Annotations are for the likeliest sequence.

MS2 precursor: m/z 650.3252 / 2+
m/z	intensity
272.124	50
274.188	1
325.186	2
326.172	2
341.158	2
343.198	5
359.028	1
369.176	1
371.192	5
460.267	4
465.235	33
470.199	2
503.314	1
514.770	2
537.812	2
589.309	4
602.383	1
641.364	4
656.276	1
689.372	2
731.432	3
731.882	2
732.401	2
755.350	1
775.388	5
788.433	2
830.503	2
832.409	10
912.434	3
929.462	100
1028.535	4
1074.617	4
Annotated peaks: 274.188 is y2 +VR, 460.267 is y3 +W, 589.309 is y4 +E, 775.388 is y5 +W, 832.409 is y6 +G, 929.462 is y7 +P, 465.235 is y7^2, 1028.535 is y8 +V, 514.770 is y8^2, 272.124 is b3 +GDV, 371.192 is b4 +V, 912.434 is y7-NH3, 343.198 is a4, 341.158 is int(PGW), 755.350 is int(PGWEWV)
Assignment: GDVVPGWEWVR (99%)
Modifications: none; Chemical formula: C61H86N16O16; Calculated monoisotopic mass: 1298.6408 Da; Error: -3.8 ppm; Bonds covered: 7 of 10; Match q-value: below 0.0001; Observed mass: 1298.636 Da; Order not fixed by the main ion series: G1-V3, V10-R11

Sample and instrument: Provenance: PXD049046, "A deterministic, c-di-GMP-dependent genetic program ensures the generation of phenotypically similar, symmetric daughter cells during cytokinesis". Species of origin: Myxococcus xanthus. Conditions of this sample: material: cells; treatment: biotin 100 µM and cephalexin 35 µg/ml; time: 4 h; medium: 1% CTT liquid medium; extract: streptavidin enrichment of biotinylated proteins, on-bead tryptic digest. Proteins were cut into peptides with trypsin. Acquisition: HCD on Orbitrap Exploris 480.